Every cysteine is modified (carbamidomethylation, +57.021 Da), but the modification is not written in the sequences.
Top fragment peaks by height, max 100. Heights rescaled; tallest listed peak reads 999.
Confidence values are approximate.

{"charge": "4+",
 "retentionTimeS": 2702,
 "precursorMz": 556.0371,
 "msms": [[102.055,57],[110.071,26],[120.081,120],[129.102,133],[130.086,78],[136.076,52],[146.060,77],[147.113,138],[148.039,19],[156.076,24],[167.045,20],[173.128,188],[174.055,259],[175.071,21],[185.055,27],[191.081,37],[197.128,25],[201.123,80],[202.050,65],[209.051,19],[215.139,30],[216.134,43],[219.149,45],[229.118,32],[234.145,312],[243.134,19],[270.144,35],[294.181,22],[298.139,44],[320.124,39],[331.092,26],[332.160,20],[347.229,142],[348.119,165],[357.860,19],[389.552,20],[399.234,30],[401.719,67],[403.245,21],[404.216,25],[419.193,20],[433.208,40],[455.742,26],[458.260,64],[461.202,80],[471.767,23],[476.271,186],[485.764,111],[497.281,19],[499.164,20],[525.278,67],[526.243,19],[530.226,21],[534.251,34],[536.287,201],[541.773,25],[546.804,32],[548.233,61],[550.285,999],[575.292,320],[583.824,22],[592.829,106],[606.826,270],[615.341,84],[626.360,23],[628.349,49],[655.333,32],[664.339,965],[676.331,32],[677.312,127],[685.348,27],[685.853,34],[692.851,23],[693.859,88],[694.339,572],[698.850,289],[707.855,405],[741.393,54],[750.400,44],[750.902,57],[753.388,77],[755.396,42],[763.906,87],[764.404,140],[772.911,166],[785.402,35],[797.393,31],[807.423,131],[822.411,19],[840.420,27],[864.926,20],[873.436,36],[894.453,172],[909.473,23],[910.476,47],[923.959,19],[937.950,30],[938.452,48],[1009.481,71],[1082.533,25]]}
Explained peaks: y(1) at 147.113; y(2) at 234.145; y(3) at 347.229; y(4) at 476.271; y(5) at 694.339; y(6) at 807.423; y(6)^2 at 404.216; y(7) at 894.453; y(8) at 1009.481; b(3) at 403.245; b(5) at 575.292; b(7)^2 at 401.719; b(9)^2 at 485.764; b(10)^2 at 550.285; b(11)^2 at 606.826; b(12)^2 at 664.339; b(13)^2 at 707.855; b(14)^2 at 764.404; b(15)^2 at 873.436; b(16)^2 at 937.950; y(1)-H2O at 129.102; y(1)-NH3 at 130.086; y(2)-H2O at 216.134; y(4)-H2O at 458.260; y(5)-H2O at 676.331; y(5)-NH3 at 677.312; b(7)-NH3 at 785.402; b(10)-NH3 at 1082.533; b(10)-NH3^2 at 541.773; b(12)-H2O^2 at 655.333; b(13)-H2O^2 at 698.850; b(14)-H2O^2 at 755.396; b(15)-NH3^2 at 864.926; a(2) at 219.149; internal-SL-CO at 173.128; internal-SL at 201.123; internal-EI-CO at 215.139; internal-ID at 229.118; internal-EI at 243.134; internal-PAE at 298.139; internal-W[Dioxidation]E-CO at 320.124; internal-LW[Dioxidation] at 332.160; internal-W[Dioxidation]E at 348.119; internal-SLW[Dioxidation] at 419.193; internal-LW[Dioxidation]E at 461.202; internal-SLW[Dioxidation]E at 548.233; immonium E at 102.055; immonium F at 120.081; b(16)^2 13C at 938.452
Interpretation: FVRGDARPAEIDSLW[Dioxidation]EISK
Confidence: very likely, 90%
Mods: dioxidation on W15 | Chemical formula: C98H153N27O32 | Error: +0.8 ppm | Bond coverage: 13 of 18 | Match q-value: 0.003 | Source protein: NADH dehydrogenase [ubiquinone] flavoprotein 1, mitochondrial (NDUFV1, P49821) | Location: 399-417 | Organism: Homo sapiens | Order taken from the database: F1-R3, G4-D5, A6-R7, P8-A9

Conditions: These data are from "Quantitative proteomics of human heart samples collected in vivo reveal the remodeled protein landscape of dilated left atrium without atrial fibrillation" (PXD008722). Derived from Homo sapiens. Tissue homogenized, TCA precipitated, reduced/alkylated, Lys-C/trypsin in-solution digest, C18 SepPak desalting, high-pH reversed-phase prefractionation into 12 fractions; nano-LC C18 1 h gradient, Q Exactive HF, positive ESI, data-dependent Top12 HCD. Conditions of this sample: material: right atrium biopsy; clinical group: mitral valve regurgitation; fraction: 3. Protease used: trypsin. The fragmentation method was HCD.